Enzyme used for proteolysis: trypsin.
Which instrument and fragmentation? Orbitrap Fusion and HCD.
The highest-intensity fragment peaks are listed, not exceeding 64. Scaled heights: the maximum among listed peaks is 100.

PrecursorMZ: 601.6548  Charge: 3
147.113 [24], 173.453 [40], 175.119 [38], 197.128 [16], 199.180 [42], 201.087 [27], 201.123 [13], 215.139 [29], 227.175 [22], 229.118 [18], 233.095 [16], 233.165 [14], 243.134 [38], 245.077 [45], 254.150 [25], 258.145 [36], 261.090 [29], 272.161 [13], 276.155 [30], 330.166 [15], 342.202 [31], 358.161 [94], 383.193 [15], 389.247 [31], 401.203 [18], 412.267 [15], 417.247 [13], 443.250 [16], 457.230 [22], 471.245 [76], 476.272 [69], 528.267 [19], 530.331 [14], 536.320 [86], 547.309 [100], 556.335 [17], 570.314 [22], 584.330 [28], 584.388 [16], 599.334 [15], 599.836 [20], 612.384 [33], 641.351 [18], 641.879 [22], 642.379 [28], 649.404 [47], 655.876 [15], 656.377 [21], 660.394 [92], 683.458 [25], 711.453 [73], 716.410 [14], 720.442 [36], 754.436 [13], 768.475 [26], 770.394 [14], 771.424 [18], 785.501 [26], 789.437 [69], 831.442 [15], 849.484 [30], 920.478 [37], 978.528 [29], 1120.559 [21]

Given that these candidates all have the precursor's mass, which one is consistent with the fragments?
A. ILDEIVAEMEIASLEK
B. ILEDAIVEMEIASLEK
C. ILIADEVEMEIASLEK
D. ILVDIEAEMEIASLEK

A

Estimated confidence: 0.99
Assignments:
147.113 → y1
276.155 → y2
476.272 → y4
547.309 → y5
660.394 → y6
789.437 → y7
920.478 → y8
1120.559 → y10
227.175 → b2
342.202 → b3
471.245 → b4
584.330 → b5
754.436 → b7
258.145 → y2-18
642.379 → y6-18
771.424 → y7-18
199.180 → a2
443.250 → a4
556.335 → a5
254.150 → internal-IAS-18
272.161 → internal-IAS
330.166 → internal-SLE
358.161 → internal-LDE
401.203 → internal-EIAS
457.230 → internal-DEIV